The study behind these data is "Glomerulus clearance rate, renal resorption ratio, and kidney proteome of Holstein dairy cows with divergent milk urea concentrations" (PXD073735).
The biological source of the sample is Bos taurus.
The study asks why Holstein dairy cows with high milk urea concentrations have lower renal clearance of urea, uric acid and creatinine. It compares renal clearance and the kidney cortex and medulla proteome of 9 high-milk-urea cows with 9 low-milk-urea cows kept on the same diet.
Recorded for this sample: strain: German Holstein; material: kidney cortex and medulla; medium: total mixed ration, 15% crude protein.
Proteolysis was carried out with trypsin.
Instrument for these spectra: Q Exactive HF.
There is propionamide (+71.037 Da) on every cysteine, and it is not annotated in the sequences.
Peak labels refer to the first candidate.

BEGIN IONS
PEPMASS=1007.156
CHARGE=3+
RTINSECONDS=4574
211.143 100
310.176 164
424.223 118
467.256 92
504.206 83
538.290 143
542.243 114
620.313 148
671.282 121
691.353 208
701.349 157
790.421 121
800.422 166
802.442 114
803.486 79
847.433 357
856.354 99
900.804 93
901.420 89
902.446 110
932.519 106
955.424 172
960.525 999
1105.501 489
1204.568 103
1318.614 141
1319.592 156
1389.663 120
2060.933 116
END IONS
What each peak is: {"310.176": "y2 +YK", "538.290": "y4 +DL", "701.349": "y5 +Y", "800.422": "y6 +V", "1105.501": "y8 +CM", "1204.568": "y9 +V", "1318.614": "y10 +N", "1389.663": "y11 +A", "620.313": "b7", "691.353": "b8 +A", "790.421": "b9 +V", "847.433": "b10 +G", "424.223": "b10(2+)", "960.525": "b11 +I", "211.143": "int. IP", "542.243": "int. PLSED", "671.282": "int. PLSEDE"}
Matches: {"HVSPAGAAVGIPLSEDEANVCMVYDLYK": "fairly confident"}
PTMs: only the fixed ones
Chemical formula: C133H207N33O43S2
Calculated monoisotopic mass: 3018.4467 Da
Explained intensity: 74%
Bonds covered: 13 of 27
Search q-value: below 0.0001
Species: Bos taurus
Observed mass: 3018.446 Da
Residues the ladder does not order: H1-A7, P12-E17, C21-M22, D25-L26, Y27-K28